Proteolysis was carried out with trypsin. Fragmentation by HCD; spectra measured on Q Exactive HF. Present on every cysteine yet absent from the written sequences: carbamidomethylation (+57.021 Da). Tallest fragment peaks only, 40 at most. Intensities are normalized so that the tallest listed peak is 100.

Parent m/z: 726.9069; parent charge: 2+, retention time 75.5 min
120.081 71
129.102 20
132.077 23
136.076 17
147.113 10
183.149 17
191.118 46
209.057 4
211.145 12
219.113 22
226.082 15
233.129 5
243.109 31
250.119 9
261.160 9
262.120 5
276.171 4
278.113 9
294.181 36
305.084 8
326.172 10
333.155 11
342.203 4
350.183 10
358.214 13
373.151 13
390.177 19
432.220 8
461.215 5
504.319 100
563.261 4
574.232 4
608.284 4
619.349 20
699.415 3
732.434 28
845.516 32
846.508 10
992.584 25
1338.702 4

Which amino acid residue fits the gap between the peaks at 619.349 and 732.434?
The match is leucine or isoleucine (L/I): gap 113.085, residue mass 113.084.

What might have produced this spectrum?
AFNQFILDPIFK
Est. probability: 0.90

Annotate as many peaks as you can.
120.081: imm(F), 129.102: y1-H2O, 147.113: y1, 183.149: internal PI-CO, 191.118: a2, 211.145: internal PI, 219.113: b2, 243.109: internal NQ, 261.160: internal FI, 262.120: internal FN, 276.171: y2-H2O, 294.181: y2, 326.172: internal LDP, 333.155: b3, 342.203: internal ILD, 358.214: internal PIF, 390.177: internal FNQ, 461.215: b4, 504.319: y4, 608.284: b5, 619.349: y5, 732.434: y6, 845.516: y7, 992.584: y8

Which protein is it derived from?
Elongation factor 2 (SMACR_00852, A0A8S9A7J5), residues 273 to 284.

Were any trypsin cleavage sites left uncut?
No missed cleavages.

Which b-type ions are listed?
b2, b3, b4 and b5.

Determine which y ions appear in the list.
y1, y2, y4, y5, y6, y7 and y8.